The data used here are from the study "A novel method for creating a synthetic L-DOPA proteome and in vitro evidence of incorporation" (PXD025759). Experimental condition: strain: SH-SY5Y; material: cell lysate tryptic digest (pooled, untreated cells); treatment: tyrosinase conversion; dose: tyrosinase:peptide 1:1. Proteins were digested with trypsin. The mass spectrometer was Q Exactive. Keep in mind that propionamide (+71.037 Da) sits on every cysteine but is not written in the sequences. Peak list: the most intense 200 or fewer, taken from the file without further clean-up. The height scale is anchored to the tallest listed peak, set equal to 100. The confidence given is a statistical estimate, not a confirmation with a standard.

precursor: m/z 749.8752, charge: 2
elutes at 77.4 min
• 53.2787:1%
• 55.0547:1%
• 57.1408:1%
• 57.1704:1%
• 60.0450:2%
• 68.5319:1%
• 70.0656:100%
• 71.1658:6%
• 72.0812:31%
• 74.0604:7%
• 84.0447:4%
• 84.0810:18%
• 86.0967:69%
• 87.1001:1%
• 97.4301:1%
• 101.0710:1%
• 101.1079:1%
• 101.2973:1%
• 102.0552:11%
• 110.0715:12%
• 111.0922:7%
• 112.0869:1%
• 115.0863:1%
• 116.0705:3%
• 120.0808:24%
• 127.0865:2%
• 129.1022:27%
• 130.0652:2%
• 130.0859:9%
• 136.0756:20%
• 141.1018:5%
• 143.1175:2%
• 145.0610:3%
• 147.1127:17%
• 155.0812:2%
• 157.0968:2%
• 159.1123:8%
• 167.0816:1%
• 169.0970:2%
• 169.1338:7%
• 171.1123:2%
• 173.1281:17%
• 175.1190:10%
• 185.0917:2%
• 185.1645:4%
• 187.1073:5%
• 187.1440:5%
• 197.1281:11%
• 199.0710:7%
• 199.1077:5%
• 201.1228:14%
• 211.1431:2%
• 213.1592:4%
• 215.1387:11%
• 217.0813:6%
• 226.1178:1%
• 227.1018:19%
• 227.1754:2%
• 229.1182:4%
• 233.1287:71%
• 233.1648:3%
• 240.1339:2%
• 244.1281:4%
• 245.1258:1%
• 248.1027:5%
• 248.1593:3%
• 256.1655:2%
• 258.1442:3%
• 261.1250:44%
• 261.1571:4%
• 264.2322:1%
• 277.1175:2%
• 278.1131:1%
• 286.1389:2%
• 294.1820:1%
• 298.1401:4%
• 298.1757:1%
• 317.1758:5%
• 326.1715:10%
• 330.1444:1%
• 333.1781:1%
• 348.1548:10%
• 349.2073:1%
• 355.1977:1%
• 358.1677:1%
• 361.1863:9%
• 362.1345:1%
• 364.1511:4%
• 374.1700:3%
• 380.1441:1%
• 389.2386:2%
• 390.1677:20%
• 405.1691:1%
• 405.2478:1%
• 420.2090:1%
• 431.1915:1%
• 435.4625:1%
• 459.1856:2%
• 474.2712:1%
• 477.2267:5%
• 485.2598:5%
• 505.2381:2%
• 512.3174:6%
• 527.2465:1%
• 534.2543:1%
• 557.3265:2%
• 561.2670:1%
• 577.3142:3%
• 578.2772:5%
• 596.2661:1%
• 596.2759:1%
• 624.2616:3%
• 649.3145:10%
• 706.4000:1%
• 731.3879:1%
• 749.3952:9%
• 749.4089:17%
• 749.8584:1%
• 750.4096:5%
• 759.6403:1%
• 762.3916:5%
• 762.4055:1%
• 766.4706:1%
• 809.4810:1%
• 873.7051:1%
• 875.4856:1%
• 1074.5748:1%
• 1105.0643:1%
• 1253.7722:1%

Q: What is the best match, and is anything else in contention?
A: PYSEFILATGSADK (prob. 99%)

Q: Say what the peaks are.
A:
147.1127	y1
333.1781	y3
420.2090	y4
477.2267	y5
578.2772	y6
649.3145	y7
762.4055	y8
875.4856	y9
261.1250	b2
348.1548	b3
624.2616	b5
129.1022	y1-H2O
130.0859	y1-NH3
244.1281	y2-H2O
330.1444	b3-H2O
459.1856	b4-H2O
233.1287	a2
145.0610	GS internal
199.0710	SE-H2O internal
217.0813	SE internal
227.1754	IL internal
233.1648	FI-CO internal
261.1571	FI internal
277.1175	EF internal
362.1345	YSE-H2O internal
364.1511	SEF internal
380.1441	YSE internal
60.0450	imm(S)
70.0656	imm(P)
74.0604	imm(T)
84.0447	imm(E-H2O)
84.0810	imm(K-NH3)
86.0967	imm(L/I)
101.1079	imm(K)
102.0552	imm(E)
120.0808	imm(F)
136.0756	imm(Y)
87.1001	imm(L/I) isotope

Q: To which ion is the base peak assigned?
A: m/z 70.0656 is identified as imm(P), representing the immonium ion of proline.

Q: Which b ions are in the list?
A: b2, b3 and b5.